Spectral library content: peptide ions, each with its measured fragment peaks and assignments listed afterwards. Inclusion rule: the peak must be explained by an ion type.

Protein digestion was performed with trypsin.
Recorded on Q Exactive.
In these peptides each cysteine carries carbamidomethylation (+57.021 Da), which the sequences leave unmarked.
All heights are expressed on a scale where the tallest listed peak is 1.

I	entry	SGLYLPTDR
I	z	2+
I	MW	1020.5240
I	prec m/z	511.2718
M/Z                 Relative intensity  assignment
136.077             0.842               immonium Y
158.092             0.110               y1-NH3
171.113             0.105               internal GL
175.119             0.672               y1
258.145             0.398               b3
391.195             0.148               y3
471.218             0.238               y4-NH3
488.246             1.000               y4
601.327             0.222               y5
764.392             0.441               y6
Confidence in the match: 99%

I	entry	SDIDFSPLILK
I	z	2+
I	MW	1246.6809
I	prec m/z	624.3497
M/Z                 Relative intensity  assignment
120.081             1.000               immonium F
129.103             0.266               y1-H2O
130.086             0.056               y1-NH3
147.113             0.212               y1
175.071             0.086               a2
203.066             0.202               b2
260.196             0.071               y2
298.176             0.134               internal SPL
324.229             0.116               internal PLI
373.281             0.052               y3
583.422             0.082               y5
670.448             0.068               y6
817.514             0.088               y7
932.547             0.108               y8
Confidence in the match: 99%

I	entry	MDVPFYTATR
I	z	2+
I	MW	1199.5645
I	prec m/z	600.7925
M/Z                 Relative intensity  assignment
104.053             0.198               immonium M
120.082             0.228               immonium F
136.076             0.076               immonium Y
158.093             0.029               y1-NH3
175.120             0.138               y1
217.134             0.267               internal PF-CO
219.080             0.207               a2
245.130             0.192               internal PF
247.075             0.653               b2
259.140             0.043               y2-NH3
330.178             0.022               y3-NH3
346.145             0.033               b3
408.191             0.034               internal PFY
428.225             0.028               y7²⁺
448.252             0.099               y4
611.317             0.376               y5
758.390             0.345               y6
838.415             0.032               y7-NH3
855.438             1.000               y7
Confidence in the match: 99%

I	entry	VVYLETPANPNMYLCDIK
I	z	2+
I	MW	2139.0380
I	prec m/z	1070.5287
M/Z                 Relative intensity  assignment
129.103             0.091               y1-H2O
136.076             1.000               immonium Y
147.113             0.087               y1
169.097             0.044               internal PA
171.149             0.182               a2
199.144             0.396               b2
212.104             0.115               internal NP
243.135             0.043               internal LE
249.160             0.276               internal YL-CO
260.196             0.052               y2
263.140             0.047               internal VY
276.065             0.035               internal CD
277.155             0.219               internal YL
283.140             0.119               internal PAN
344.183             0.037               internal LET
362.208             0.275               b3
406.199             0.060               internal YLE
535.254             0.106               y4
619.288             0.046               internal PNMYL
625.272             0.046               internal PANPNM
648.334             0.135               y5
811.395             0.186               y6
1153.544            0.281               y9
1267.581            0.045               y10
1435.664            0.347               y12
Confidence in the match: 99%

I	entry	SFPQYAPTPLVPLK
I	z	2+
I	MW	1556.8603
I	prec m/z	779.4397
M/Z                 Relative intensity  assignment
101.071             0.072               immonium Q
120.081             0.774               immonium F
129.103             0.198               y1-H2O
130.086             0.129               y1-NH3
136.076             0.413               immonium Y
147.113             0.329               y1
183.149             0.229               internal PL-CO
198.124             0.207               internal PQ-CO
199.109             0.081               internal PT
207.113             0.300               a2
211.144             0.361               internal PL
217.098             0.193               b2-H2O
226.119             1.000               internal PQ
235.108             0.364               b2
260.197             0.116               y2
310.213             0.244               internal PLV
357.250             0.853               y3
389.182             0.329               internal PQY
409.244             0.226               internal PTPL
456.318             0.093               y4
460.219             0.225               b4
508.315             0.218               internal PTPLV
666.457             0.244               y6
864.558             0.288               y8
935.600             0.135               y9
1098.659            0.220               y10
Confidence in the match: 99%